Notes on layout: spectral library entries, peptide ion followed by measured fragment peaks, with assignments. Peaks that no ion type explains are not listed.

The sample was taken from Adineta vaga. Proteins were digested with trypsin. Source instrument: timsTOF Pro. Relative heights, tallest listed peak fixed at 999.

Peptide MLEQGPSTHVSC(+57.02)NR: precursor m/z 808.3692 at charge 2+
374.176,171 b3;449.196,158 y3;502.232,166 b4;518.212,117 y4-H2O;529.249,245 y9++;536.225,999 y4;542.219,88 b5-NH3;548.750,106 y10-H2O++;557.760,694 y10++;559.251,471 b5
612.788,259 y11-H2O++;613.275,802 y11-NH3++;621.791,417 y11++;622.289,454 y11++ isotope;635.289,422 y5;677.306,257 y12-H2O++;677.785,122 y12-NH3++;686.312,663 y12++;743.328,107 b7;772.353,467 y6
799.366,217 precursor-H2O++;799.865,452 precursor-NH3++;873.392,112 y7;981.457,106 b9;1052.521,164 a10;1057.480,734 y9;1080.514,163 b10;1114.504,669 y10;1242.568,226 y11;1371.616,110 y12
Estimated probability: 99%

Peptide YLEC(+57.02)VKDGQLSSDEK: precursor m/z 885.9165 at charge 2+
259.147,212 b2-H2O;276.153,151 y2;391.185,411 y3;478.218,217 y4;538.235,139 a4;565.245,726 y5;566.233,449 b4;665.300,429 b5;674.307,180 y12-H2O++;683.314,297 y12++
739.336,150 b13-H2O++;739.837,169 b13-NH3++;747.839,999 y13++;775.373,166 b6-H2O;793.400,226 b6;804.371,144 y14++;863.407,345 y8;876.912,258 precursor-H2O++;877.400,203 precursor-NH3++;877.421,320 precursor-H2O++ isotope
978.433,536 y9;1106.536,660 y10;1205.602,208 y11;1206.590,308 b10
Estimated probability: 99%

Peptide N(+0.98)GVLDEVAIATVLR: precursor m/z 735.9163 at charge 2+
244.131,48 a3;272.124,115 b3;344.142,45 internal DEV;357.213,62 internal AIAT;358.159,66 internal LDE;482.224,84 b5-H2O;488.317,128 y4;500.234,155 b5;559.359,464 y5;611.265,46 b6-H2O
629.280,140 b6;672.438,290 y6;728.345,65 b7;743.480,999 y7;799.385,73 b8;842.546,380 y8;971.588,297 y9;1086.615,414 y10;1199.698,107 y11
Estimated probability: 98%

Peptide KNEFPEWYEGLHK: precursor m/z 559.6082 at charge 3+
266.164,91 y2-H2O;284.172,106 y2;350.133,48 internal YEG;350.152,41 internal WY;354.179,48 b3-H2O;373.698,57 y6++;391.161,161 internal NEF;397.260,50 y3;437.216,90 internal EGLH;454.279,233 y4
466.224,35 b7++;491.266,86 a4;501.245,46 b4-H2O;502.231,114 b4-NH3;519.256,575 b4;522.752,38 y8-NH3++;565.308,215 y5-H2O;579.787,54 y9++;583.323,499 y5;598.289,51 b5-H2O
599.282,58 b5-NH3;616.311,74 b5;705.292,71 internal PEWYE;717.358,75 a6;727.337,43 b6-H2O;728.325,75 b6-NH3;728.382,83 y6-H2O;745.352,608 b6;746.374,999 y6;931.433,268 b7
932.463,217 y7;933.464,230 y7 isotope;1061.506,34 y8;1158.570,46 y9
Estimated probability: 99%